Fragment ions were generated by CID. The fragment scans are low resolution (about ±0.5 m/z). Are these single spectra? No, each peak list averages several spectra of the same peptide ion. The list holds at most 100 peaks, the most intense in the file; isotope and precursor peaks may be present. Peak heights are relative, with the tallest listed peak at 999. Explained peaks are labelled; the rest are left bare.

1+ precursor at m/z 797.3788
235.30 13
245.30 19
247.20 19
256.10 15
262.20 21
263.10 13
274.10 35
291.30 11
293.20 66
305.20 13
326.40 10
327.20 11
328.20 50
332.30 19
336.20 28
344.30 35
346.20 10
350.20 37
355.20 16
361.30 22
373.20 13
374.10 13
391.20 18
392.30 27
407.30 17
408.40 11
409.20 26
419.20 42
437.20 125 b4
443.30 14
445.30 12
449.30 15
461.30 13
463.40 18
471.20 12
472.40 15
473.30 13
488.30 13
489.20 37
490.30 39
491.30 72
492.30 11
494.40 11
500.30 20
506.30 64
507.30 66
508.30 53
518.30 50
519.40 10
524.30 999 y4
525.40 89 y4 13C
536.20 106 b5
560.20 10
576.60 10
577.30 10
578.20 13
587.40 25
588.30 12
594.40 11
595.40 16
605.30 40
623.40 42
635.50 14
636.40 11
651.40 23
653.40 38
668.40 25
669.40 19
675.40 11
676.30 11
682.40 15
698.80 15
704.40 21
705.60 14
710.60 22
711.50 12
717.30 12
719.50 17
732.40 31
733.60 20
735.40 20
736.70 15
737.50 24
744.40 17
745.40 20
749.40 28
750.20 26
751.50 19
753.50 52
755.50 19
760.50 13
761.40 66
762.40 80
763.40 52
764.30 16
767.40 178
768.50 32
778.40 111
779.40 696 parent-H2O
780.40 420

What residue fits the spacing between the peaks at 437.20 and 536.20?
The observed gap, 99.00, agrees with the residue mass of valine (V), 99.07.

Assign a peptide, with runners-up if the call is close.
SGEYVSR (confident, 99%)

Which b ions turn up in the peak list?
b4 and b5.